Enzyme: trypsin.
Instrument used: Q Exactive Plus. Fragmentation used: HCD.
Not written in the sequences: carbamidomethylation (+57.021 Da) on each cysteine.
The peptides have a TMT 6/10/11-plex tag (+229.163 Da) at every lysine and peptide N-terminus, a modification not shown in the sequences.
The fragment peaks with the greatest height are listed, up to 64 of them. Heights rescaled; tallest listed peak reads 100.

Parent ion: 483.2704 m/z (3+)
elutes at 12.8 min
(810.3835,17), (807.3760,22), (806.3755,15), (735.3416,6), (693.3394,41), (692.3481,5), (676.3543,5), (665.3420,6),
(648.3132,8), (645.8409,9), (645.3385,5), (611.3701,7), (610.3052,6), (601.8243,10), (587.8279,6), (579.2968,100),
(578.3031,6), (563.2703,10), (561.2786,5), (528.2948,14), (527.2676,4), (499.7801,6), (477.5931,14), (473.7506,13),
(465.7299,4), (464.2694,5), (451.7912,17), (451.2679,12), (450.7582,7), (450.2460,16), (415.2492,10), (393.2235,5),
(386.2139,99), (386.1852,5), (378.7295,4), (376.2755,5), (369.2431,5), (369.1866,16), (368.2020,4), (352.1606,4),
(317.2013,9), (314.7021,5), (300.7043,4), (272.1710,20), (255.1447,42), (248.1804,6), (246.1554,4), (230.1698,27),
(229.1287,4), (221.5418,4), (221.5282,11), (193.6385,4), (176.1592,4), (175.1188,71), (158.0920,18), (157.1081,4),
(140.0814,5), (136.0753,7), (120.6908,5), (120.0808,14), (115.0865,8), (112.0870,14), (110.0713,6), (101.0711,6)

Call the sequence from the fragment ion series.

Charge 3+ and m/z 483.2704 put the neutral mass of the precursor at 1446.789 Da.

y ions, from the C-terminus, starting at water plus a proton (19.018):
y1 175.1188: +156.1010 = R
y2 246.1554: +71.0366 = A
y3 393.2235: +147.0681 = F
y4 450.2460: +57.0225 = G
y5 578.3031: +128.0571 = Q
y6 692.3481: +114.0450 = N
Gap from the last y ion to MH+: 755.45 = a stretch that the mass alone does not identify

Result: (755.45 Da)NQGFAR, incomplete where a mass is shown.

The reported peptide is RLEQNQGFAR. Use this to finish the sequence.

[TMT6plex]-RLEQ weighs 755.449, for the gap of 755.45.
Its calculated mass is 1446.789 Da, and the precursor gives 1446.789.

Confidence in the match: near certain
Annotated peaks: imm(Q) (101.07) | imm(R-NH3) (112.09) | imm(F) (120.08) | y(1)-H2O (157.11) | y(1)-NH3 (158.09) | y(1) (175.12) | b(1)^2 (193.64) | y(2)-NH3 (229.13) | intact tag (230.17) | y(2) (246.16) | b(3)^2 (314.70) | b(4)^2 (378.73) | y(3) (393.22) | y(4) (450.25) | prec-NH3^3 (477.59) | b(6)^2 (499.78) | b(7)^2 (528.29) | y(5)-NH3 (561.28) | y(5) (578.30) | b(8)^2 (601.82) | b(3)-NH3 (611.37) | y(6) (692.35)